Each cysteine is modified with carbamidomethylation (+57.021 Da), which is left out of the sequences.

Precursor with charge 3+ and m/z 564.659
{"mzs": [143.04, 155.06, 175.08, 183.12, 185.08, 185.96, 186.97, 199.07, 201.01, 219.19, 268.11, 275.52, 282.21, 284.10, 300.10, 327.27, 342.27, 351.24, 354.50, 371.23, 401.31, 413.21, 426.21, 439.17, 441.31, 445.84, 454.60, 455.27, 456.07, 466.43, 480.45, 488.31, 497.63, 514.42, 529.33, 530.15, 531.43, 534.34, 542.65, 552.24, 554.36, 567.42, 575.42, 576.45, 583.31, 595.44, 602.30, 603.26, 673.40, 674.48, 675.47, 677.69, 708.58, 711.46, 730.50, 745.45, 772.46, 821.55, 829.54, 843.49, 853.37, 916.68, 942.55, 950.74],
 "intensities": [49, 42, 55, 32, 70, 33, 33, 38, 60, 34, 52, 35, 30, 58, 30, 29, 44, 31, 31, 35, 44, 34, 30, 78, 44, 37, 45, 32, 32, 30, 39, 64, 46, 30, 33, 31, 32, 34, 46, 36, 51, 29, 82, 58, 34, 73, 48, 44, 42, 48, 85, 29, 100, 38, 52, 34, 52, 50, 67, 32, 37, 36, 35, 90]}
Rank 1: EAVVNTQELLDLLVK[Label:13C(6)15N(2)]
ID confidence: 99%
Modifications: a heavy SILAC label on K15; Formula: C69[13C]6H130N16[15N]2O25; Monoisotopic mass: 1690.9597 Da; Explained intensity: 17%; Observed mass: 1690.955 Da; Stretches of unproven order: E1-A2, V4-Q7, L12-V14
Matched peaks: y6 at 708.58; y8 at 950.74; y5 at 595.44; b2 at 201.01; y7 at 821.55; y1 at 155.06; y4 at 480.45; b3 at 300.10

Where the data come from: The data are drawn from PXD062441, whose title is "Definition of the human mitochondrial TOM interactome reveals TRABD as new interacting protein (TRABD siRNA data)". Sample organism: Homo sapiens. Digestion enzyme: trypsin. Tandem mass spectra were obtained on Orbitrap Ascend by means of HCD fragmentation. Fragments were measured at unit resolution, so match them within 0.5 m/z.